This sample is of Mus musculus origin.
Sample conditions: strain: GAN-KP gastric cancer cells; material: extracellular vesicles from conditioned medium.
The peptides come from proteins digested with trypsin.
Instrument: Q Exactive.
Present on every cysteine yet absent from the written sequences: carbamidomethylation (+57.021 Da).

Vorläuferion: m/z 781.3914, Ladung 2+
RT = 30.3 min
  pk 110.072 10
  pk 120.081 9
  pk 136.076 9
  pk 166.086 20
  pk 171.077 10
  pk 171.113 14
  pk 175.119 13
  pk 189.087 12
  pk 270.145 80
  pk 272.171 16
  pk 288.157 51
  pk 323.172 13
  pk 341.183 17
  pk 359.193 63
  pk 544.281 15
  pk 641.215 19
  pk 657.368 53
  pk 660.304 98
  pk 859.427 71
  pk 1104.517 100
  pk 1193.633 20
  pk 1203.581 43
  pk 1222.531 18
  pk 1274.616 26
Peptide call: STVAVNMSDLGSQPR (0.99)
Formula: C63H108N20O24S
Theoretical neutral mass: 1560.7566 Da
Backbone bonds with an ion: 9 of 14
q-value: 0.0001
From protein: Inositol 1,4,5-trisphosphate-gated calcium channel ITPR3 (Itpr3, P70227)
Residues: 1802-1816
Taxon: Mus musculus
Precursor neutral mass: 1560.768 Da
Residues whose order the peaks leave open: S1-T2, N6-M7, S8-D9, G11-Q13
Annotation: 175.119 = y1, 272.171 = y2, 544.281 = y5, 657.368 = y6, 859.427 = y8, 1104.517 = y10, 1203.581 = y11, 1274.616 = y12, 189.087 = b2, 288.157 = b3, 359.193 = b4, 171.077 = b2-H2O, 270.145 = b3-H2O, 341.183 = b4-H2O, 171.113 = int. VA